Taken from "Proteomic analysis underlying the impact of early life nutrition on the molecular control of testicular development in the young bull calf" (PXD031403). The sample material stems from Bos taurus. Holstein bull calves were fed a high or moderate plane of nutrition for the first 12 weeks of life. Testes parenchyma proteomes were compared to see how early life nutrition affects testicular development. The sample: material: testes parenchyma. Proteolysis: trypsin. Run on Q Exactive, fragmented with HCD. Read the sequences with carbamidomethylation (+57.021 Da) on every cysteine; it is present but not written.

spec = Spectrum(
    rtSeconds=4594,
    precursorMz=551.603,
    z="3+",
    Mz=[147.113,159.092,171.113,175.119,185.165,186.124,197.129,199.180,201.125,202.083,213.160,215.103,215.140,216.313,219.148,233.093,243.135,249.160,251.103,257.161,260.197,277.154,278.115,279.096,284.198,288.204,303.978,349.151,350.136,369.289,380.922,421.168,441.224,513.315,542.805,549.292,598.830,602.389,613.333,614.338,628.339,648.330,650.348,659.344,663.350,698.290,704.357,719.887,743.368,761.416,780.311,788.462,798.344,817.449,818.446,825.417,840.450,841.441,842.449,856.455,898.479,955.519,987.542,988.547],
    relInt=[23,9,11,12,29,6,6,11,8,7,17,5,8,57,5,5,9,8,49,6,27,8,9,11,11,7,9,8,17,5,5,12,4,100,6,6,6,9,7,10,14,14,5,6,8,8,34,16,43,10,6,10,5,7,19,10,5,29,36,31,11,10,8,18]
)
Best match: DYAAYNVLDDPQLR [0.99]
Modified residues: none
Share of listed intensity explained: 36%
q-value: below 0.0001
Source protein: Glutaredoxin-related protein 5, mitochondrial (GLRX5, A6QLZ6)
Protein positions: 85-98
Protein's organism: Bos taurus
Precursor neutral mass: 1651.787 Da
Stretches of unproven order: D1-Y2, Y5-N6, P11-Q12
Interpreted peaks: 175.119 = y1, 251.103 = a2, 257.161 = y4^2, 279.096 = b2, 288.204 = y2, 349.151 = int AYN, 350.136 = b3, 421.168 = b4, 513.315 = y4, 628.339 = y5, 698.290 = b6, 743.368 = y6, 780.311 = b7-NH3, 856.455 = y7, 955.519 = y8